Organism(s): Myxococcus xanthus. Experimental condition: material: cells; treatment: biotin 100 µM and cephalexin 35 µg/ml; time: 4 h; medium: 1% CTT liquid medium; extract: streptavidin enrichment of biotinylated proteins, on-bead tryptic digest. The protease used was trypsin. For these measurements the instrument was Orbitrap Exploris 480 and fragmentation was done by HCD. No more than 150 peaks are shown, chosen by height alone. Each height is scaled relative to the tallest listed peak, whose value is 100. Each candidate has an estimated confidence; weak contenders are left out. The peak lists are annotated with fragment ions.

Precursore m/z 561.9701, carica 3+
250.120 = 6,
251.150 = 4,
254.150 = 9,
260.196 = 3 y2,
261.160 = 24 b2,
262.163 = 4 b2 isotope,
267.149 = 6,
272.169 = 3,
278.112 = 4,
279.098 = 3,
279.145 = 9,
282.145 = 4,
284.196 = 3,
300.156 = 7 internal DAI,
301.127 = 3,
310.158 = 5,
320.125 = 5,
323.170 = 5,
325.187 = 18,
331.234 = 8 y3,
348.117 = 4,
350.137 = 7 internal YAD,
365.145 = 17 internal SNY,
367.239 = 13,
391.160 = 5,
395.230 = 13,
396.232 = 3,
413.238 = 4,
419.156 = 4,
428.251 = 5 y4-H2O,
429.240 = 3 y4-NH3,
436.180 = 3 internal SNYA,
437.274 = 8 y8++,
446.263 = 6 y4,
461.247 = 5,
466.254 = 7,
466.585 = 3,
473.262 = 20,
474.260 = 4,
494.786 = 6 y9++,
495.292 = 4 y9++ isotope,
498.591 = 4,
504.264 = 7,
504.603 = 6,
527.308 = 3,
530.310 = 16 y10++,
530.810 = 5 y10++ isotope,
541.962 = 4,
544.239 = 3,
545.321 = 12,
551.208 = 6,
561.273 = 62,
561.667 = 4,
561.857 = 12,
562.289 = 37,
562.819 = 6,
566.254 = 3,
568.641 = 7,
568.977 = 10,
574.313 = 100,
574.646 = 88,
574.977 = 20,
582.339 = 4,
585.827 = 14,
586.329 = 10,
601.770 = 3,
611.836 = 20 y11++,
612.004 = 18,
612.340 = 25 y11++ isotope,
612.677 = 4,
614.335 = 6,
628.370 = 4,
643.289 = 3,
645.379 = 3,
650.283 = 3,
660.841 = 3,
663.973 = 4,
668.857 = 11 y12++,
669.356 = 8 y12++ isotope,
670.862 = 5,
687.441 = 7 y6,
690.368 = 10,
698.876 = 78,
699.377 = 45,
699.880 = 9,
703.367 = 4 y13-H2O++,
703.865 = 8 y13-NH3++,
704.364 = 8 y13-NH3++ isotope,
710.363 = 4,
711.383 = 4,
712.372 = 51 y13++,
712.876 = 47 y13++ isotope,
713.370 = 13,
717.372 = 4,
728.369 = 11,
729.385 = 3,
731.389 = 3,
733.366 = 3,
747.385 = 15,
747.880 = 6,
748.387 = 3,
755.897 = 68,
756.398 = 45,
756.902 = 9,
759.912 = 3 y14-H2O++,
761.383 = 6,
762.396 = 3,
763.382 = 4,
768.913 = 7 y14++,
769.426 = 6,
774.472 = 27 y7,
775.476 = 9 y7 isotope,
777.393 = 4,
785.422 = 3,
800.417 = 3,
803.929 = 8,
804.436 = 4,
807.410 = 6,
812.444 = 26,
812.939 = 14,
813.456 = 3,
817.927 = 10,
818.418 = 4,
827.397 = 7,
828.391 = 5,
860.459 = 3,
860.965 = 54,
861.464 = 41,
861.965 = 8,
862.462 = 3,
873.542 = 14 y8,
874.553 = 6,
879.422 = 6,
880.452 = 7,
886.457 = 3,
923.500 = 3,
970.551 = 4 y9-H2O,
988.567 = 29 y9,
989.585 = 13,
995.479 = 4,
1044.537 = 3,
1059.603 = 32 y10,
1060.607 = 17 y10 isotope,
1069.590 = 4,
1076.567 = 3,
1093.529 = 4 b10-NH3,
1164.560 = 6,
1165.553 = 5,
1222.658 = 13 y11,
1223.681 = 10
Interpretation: FLSNYADVSLKDAIK
Probability correct: 99%
Calculated mass: 1682.8879 Da
Mass error: +0.3 ppm
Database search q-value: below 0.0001
Neutral mass: 1682.888 Da